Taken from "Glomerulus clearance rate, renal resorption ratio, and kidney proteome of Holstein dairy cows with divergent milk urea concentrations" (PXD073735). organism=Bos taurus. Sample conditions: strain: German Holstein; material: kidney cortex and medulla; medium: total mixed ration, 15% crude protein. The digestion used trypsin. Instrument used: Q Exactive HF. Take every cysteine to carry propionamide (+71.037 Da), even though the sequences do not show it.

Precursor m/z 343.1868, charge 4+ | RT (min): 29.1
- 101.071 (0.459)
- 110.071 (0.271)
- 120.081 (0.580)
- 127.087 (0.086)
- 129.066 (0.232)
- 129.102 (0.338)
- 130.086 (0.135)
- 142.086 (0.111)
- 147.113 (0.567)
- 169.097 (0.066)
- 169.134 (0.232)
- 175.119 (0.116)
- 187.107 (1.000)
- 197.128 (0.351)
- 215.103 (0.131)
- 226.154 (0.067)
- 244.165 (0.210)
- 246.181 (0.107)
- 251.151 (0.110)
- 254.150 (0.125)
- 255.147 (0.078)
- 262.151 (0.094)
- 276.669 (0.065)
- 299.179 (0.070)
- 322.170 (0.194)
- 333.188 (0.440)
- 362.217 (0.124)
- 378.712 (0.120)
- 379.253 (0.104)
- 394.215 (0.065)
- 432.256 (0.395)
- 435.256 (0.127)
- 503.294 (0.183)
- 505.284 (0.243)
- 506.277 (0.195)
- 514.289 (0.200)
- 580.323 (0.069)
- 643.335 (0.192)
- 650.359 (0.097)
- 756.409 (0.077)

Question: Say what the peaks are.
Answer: y1 at 147.113; y4 at 506.277; y5 at 643.335; y5²⁺ at 322.170; y6²⁺ at 378.712; y7²⁺ at 435.256; y9²⁺ at 514.289; b2 at 215.103; y1-H2O at 129.102; y1-NH3 at 130.086; y9-H2O²⁺ at 505.284; a2 at 187.107; internal GA-CO at 101.071; internal GA at 129.066; internal LH at 251.151; H immonium at 110.071

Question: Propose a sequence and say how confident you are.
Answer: DVGAGTLLHGCKK
Estimated probability: 0.99
Other candidates: none
Likely also present: KLHFAVASR, 3+, precursor 343.54. Ions: y1 at 175.119; y2 at 262.151; y3 at 333.188; y4 at 432.256; y5 at 503.294; y6 at 650.359